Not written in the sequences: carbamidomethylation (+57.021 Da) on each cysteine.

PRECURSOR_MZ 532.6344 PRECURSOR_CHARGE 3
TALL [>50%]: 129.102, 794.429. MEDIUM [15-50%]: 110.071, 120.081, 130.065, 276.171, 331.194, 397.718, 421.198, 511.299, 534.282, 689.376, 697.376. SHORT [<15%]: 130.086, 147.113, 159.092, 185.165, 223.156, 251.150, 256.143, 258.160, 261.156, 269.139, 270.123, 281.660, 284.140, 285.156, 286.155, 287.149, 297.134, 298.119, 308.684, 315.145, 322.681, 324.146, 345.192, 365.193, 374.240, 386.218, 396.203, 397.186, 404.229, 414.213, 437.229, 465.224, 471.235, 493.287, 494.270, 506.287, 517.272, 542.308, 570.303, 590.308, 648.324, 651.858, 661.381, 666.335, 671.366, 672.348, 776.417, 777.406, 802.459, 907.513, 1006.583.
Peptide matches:
* FKQWVIPWHLNK	near certain, 99%
Modifications: none; Formula: C80H114N20O15; Theoretical neutral mass: 1594.8773 Da; Precursor error: +2.6 ppm; Explained intensity: 81%; Protein: Large ribosomal subunit protein uL29m (MRPL47, Q9HD33); Protein positions: 181-192; Protein's organism: Homo sapiens; Precursor neutral mass: 1594.881 Da; Order not fixed by the main ion series: F1-K2
Matched peaks: Imm-H 110.07, Imm-F 120.08, y1-H2O 129.10, y1-NH3 130.09, y1 147.11, Imm-W 159.09, internal-HL-CO 223.16, internal-HL 251.15, internal-PW-CO 256.14, b2-H2O 258.16, y2 261.16, b2 276.17, internal-PW 284.14, internal-WV 286.16, internal-QW-CO 287.15, internal-QW 315.15, internal-WH 324.15, b5++ 345.19, internal-HLN 365.19, y3 374.24, b3-H2O 386.22, y6++ 397.72, b3 404.23, internal-QWV 414.21, internal-PWH 421.20, internal-WHL 437.23, y4-H2O 493.29, y4-NH3 494.27, y4 511.30, internal-IPWH 534.28, internal-KQWV 542.31, b4 590.31, internal-PWHLN 648.32, a5 661.38, b5-H2O 671.37, b5-NH3 672.35, b5 689.38, y5 697.38, y6-NH3 777.41, y6 794.43, b6 802.46, y7 907.51, y8 1006.58

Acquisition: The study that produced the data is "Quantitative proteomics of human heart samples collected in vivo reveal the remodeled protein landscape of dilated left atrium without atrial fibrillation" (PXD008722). The sample under study is from Homo sapiens. Sample conditions: material: right atrium biopsy; clinical group: mitral valve regurgitation; fraction: 7. Protein digestion was performed with trypsin. Tandem mass spectra were obtained on Q Exactive by means of HCD fragmentation.